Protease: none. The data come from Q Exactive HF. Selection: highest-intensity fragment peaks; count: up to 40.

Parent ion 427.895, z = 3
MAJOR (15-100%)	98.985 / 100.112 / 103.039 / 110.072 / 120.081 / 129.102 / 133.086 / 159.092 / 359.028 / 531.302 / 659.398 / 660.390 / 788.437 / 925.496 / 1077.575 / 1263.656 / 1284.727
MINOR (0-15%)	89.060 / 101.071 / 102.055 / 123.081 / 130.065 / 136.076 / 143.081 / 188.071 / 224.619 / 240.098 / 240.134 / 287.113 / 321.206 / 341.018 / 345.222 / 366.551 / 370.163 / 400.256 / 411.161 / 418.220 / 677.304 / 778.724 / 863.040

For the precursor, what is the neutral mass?
Computed: 1280.663 Da. Method: (m/z − 1.00728) × 3.

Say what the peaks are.
418.220  y3+
531.302  y4+
659.398  y5+
788.437  y6+
925.496  y7+
1077.575  b9+
240.098  b2-H2O+
101.071  a1+
102.055  immonium E
110.072  immonium H
159.092  immonium W

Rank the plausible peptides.
#1 QEVHEKLRGW, probability 99%

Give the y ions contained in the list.
y3, y4, y5, y6 and y7.

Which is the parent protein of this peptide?
Triosephosphate isomerase (TPI1, P60174), residues 183 to 192.